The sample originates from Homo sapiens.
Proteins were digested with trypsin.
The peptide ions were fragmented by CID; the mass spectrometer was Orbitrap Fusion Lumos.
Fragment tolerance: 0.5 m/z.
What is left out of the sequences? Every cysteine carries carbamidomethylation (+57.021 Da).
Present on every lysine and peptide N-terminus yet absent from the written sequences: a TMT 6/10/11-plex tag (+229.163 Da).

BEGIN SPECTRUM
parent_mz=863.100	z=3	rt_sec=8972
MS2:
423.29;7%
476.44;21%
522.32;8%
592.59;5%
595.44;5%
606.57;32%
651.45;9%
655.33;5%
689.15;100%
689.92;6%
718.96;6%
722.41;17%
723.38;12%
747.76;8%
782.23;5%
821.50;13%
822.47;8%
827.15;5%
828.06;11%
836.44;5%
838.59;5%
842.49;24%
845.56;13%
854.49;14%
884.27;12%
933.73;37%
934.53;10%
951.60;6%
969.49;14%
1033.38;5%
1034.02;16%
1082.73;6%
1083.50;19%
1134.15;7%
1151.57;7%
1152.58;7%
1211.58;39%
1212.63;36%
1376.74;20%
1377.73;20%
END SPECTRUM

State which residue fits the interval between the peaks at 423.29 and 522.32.
That is a gap of 99.03, so it matches valine (V) (residue mass 99.07).

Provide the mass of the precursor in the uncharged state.
Mass (neutral) 2586.278 Da, computed as (m/z − 1.00728) × 3.

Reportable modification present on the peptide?
None to report.

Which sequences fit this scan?
HEVQLDMEPQGCLVAEVTFR
Confidence: very strong

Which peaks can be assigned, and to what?
423.29: y3
476.44: b6++
522.32: y4
595.44: b3
606.57: b8++
651.45: y5
689.15: y12++
718.96: b10++
722.41: y6
747.76: b11++
821.50: y7
822.47: y7 isotope
836.44: b5
884.27: b13++
933.73: b14++
951.60: b6
1033.38: b16++
1083.50: b17++
1151.57: y10
1211.58: b8
1212.63: b8 isotope
1376.74: y12
1377.73: y12 isotope

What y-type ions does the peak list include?
y3, y4, y5, y6, y7, y10 and y12.

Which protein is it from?
Serine/threonine-protein kinase N1 (PKN1, Q16512), residues 458 to 477.